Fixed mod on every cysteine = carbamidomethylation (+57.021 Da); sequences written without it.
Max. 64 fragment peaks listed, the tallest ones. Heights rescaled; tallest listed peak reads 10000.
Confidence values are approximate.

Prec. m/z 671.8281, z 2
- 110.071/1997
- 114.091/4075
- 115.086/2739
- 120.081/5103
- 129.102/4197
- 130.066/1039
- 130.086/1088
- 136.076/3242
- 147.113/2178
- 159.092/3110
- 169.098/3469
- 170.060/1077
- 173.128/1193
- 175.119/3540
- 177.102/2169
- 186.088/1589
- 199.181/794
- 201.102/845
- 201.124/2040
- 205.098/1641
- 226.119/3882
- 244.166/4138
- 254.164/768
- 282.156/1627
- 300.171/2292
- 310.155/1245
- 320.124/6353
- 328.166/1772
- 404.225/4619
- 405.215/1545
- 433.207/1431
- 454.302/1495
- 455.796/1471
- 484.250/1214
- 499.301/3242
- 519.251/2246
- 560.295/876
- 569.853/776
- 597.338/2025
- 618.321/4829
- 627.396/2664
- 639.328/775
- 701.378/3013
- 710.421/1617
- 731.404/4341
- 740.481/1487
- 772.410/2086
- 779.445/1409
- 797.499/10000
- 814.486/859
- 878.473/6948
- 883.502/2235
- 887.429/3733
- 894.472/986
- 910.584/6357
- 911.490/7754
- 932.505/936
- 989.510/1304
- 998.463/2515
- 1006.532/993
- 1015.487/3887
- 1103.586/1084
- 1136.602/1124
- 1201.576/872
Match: [Acetyl]-VWQDACSPLPK, 75% or something unlisted, 25%
Assigned peaks:
- 110.071/1997 = unknown
- 114.091/4075 = a1
- 115.086/2739 = unknown
- 120.081/5103 = unknown
- 129.102/4197 = y1-H2O
- 130.066/1039 = unknown
- 130.086/1088 = y1-NH3
- 136.076/3242 = unknown
- 147.113/2178 = y1
- 159.092/3110 = Imm-W
- 169.098/3469 = unknown
- 170.060/1077 = unknown
- 173.128/1193 = unknown
- 175.119/3540 = unknown
- 177.102/2169 = unknown
- 186.088/1589 = unknown
- 199.181/794 = unknown
- 201.102/845 = unknown
- 201.124/2040 = unknown
- 205.098/1641 = unknown
- 226.119/3882 = unknown
- 244.166/4138 = y2
- 254.164/768 = unknown
- 282.156/1627 = unknown
- 300.171/2292 = a2
- 310.155/1245 = b2-H2O
- 320.124/6353 = unknown
- 328.166/1772 = b2
- 404.225/4619 = unknown
- 405.215/1545 = unknown
- 433.207/1431 = unknown
- 454.302/1495 = y4
- 455.796/1471 = unknown
- 484.250/1214 = unknown
- 499.301/3242 = unknown
- 519.251/2246 = unknown
- 560.295/876 = unknown
- 569.853/776 = unknown
- 597.338/2025 = unknown
- 618.321/4829 = unknown
- 627.396/2664 = unknown
- 639.328/775 = unknown
- 701.378/3013 = unknown
- 710.421/1617 = unknown
- 731.404/4341 = unknown
- 740.481/1487 = unknown
- 772.410/2086 = y7
- 779.445/1409 = unknown
- 797.499/10000 = unknown
- 814.486/859 = unknown
- 878.473/6948 = unknown
- 883.502/2235 = unknown
- 887.429/3733 = y8
- 894.472/986 = unknown
- 910.584/6357 = unknown
- 911.490/7754 = unknown
- 932.505/936 = unknown
- 989.510/1304 = unknown
- 998.463/2515 = y9-NH3
- 1006.532/993 = unknown
- 1015.487/3887 = y9
- 1103.586/1084 = unknown
- 1136.602/1124 = unknown
- 1201.576/872 = y10

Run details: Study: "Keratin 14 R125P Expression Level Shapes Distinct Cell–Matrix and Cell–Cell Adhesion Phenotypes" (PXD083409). The sample was obtained from Homo sapiens. The digesting enzyme was trypsin. Spectra from Q Exactive HF.